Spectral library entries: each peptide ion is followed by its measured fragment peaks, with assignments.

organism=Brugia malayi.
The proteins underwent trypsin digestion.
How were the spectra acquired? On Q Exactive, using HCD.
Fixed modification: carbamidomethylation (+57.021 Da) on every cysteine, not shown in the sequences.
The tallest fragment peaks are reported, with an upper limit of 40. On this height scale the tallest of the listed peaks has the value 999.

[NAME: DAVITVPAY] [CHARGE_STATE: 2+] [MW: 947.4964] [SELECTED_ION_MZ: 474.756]
m/z | Height | annotation
119.049 | 37 | 
120.080 | 131 | 
123.044 | 61 | 
136.075 | 887 | imm Y
141.065 | 48 | 
141.101 | 598 | internal-PA-CO
147.043 | 40 | 
155.117 | 48 | 
159.076 | 569 | a2
165.054 | 609 | 
169.096 | 711 | internal-PA
171.112 | 38 | internal-AV
182.080 | 905 | y1
185.164 | 120 | 
187.070 | 750 | b2
197.127 | 223 | internal-VP
215.102 | 51 | 
215.137 | 35 | internal-IT
241.117 | 132 | 
253.117 | 273 | y2
258.143 | 40 | a3
270.106 | 72 | 
286.138 | 609 | b3
296.195 | 268 | internal-VIT-H2O
312.154 | 37 | 
314.206 | 122 | internal-VIT
350.169 | 999 | y3
365.214 | 40 | 
369.175 | 320 | 
395.263 | 51 | 
399.221 | 51 | b4
449.234 | 52 | y4
468.244 | 221 | 
482.258 | 189 | b5-H2O
500.267 | 70 | b5
515.560 | 40 | 
581.327 | 286 | b6-H2O
765.406 | 38 | 
843.693 | 37 | 
935.971 | 36 | 
Probability correct: 99%

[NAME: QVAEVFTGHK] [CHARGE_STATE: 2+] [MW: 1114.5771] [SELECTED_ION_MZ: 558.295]
m/z | Height | annotation
101.071 | 92 | a1
102.055 | 206 | imm E
110.071 | 999 | imm H
120.080 | 249 | imm F
129.065 | 136 | 
129.101 | 261 | y1-H2O
130.085 | 122 | y1-NH3
138.090 | 244 | 
147.112 | 173 | y1
155.117 | 160 | 
156.076 | 158 | 
167.091 | 181 | internal-GH-CO
173.091 | 163 | internal-AE-CO
178.060 | 93 | 
182.127 | 809 | 
183.111 | 766 | 
195.086 | 267 | internal-GH
200.138 | 535 | a2
201.085 | 391 | internal-AE
210.122 | 244 | b2-H2O
211.106 | 94 | b2-NH3
228.132 | 102 | b2
254.148 | 88 | 
266.159 | 169 | y2-H2O
281.159 | 118 | b3-H2O
282.143 | 138 | b3-NH3
284.169 | 170 | y2
296.132 | 88 | internal-TGH
300.153 | 93 | internal-VAE
306.154 | 94 | 
341.190 | 158 | y3
410.200 | 117 | b4-H2O
411.182 | 86 | b4-NH3
442.237 | 169 | y4
540.281 | 86 | 
549.286 | 682 | precursor-H2O^2
589.304 | 309 | y5
688.372 | 262 | y6
817.414 | 113 | y7
888.451 | 400 | y8
Probability correct: 99%

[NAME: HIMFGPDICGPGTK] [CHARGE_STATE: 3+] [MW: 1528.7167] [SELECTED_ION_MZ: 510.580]
m/z | Height | annotation
110.071 | 999 | imm H
120.081 | 488 | imm F
127.086 | 210 | internal-GP-CO
129.102 | 310 | y1-H2O
130.086 | 179 | y1-NH3
133.043 | 222 | imm C(cam)
136.075 | 208 | 
147.113 | 180 | y1
155.081 | 289 | internal-GP
157.133 | 101 | 
173.128 | 325 | 
175.119 | 111 | 
178.133 | 294 | 
199.180 | 80 | 
201.123 | 195 | 
212.139 | 106 | 
213.086 | 304 | internal-PD
218.059 | 72 | internal-CG
223.155 | 719 | a2
230.149 | 113 | y2-H2O
238.118 | 96 | 
248.160 | 140 | y2
251.150 | 457 | b2
256.128 | 105 | b4-H2O^2
270.108 | 211 | internal-GPD
295.140 | 74 | 
305.181 | 116 | y3
364.179 | 602 | b3-H2O
382.190 | 192 | b3
402.234 | 312 | y4
441.244 | 85 | y5-H2O
459.255 | 515 | y5
472.728 | 75 | y9^2
529.257 | 136 | b4
551.329 | 292 | 
586.279 | 395 | b5
619.285 | 618 | y6
732.369 | 174 | y7
798.358 | 450 | b7
847.395 | 168 | y8
Probability correct: 99%

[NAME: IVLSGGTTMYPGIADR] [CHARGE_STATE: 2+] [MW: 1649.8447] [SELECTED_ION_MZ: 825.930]
m/z | Height | annotation
116.071 | 59 | 
136.076 | 96 | imm Y
155.081 | 240 | internal-PG
158.092 | 83 | y1-NH3
173.128 | 62 | internal-LS-CO
175.119 | 467 | y1
185.092 | 69 | 
185.165 | 999 | a2
198.087 | 53 | 
201.123 | 108 | internal-LS
202.082 | 46 | internal-SGG
213.159 | 751 | b2
240.134 | 58 | 
240.170 | 60 | 
268.165 | 124 | internal-PGI
273.119 | 51 | y2-NH3
281.124 | 48 | 
285.119 | 87 | 
290.145 | 59 | y2
326.243 | 92 | b3
339.202 | 95 | internal-PGIA
361.182 | 156 | y3
368.156 | 83 | 
386.167 | 46 | 
454.229 | 85 | internal-PGIAD
531.288 | 85 | y5
611.314 | 56 | y6-NH3
628.340 | 819 | y6
710.847 | 55 | y14-H2O^2
719.852 | 111 | y14^2
791.403 | 409 | y7
816.923 | 62 | precursor-H2O^2
842.441 | 48 | b9-H2O
922.444 | 234 | y8
1023.492 | 276 | y9
1124.540 | 104 | y10
1181.561 | 144 | y11
1238.582 | 239 | y12
1325.614 | 295 | y13
1438.696 | 143 | y14
Probability correct: 99%